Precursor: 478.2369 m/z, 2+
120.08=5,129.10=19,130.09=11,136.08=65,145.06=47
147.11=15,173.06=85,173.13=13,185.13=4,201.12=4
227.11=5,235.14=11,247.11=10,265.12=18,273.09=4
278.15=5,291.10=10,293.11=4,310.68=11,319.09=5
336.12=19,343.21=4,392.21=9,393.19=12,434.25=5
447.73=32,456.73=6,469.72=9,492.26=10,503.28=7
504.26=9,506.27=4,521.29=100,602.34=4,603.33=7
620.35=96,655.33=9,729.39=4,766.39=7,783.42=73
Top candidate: [Carbamyl]-EYVSRMK
Estimated confidence: 90%
Mods: carbamylation on the N-terminus; Matched intensity: 79%; Species: Trichoplusia ni; Observed mass: 954.459 Da
Peak identities:
129.10	y1-H2O
130.09	y1-NH3
136.08	imm. Y
145.06	a1
147.11	y1
173.06	b1
278.15	y2
310.68	y5²⁺
336.12	b2
343.21	internal-VSR
392.21	y6²⁺
434.25	y3
469.72	parent-NH3²⁺
503.28	y4-H2O
504.26	y4-NH3
506.27	internal-YVSR
521.29	y4
602.34	y5-H2O
603.33	y5-NH3
620.35	y5
766.39	y6-NH3
783.42	y6

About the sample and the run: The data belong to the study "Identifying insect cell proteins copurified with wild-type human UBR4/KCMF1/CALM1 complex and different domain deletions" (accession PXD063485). The sample was sourced from Trichoplusia ni. Experimental condition: strain: High Five cells; material: purified recombinant human UBR4/KCMF1/CALM1 complex with copurified insect proteins; extract: HisTrap affinity and size-exclusion purification. The sample was digested using trypsin. The fragmentation method was HCD, and the measurements were made on Orbitrap Exploris 480.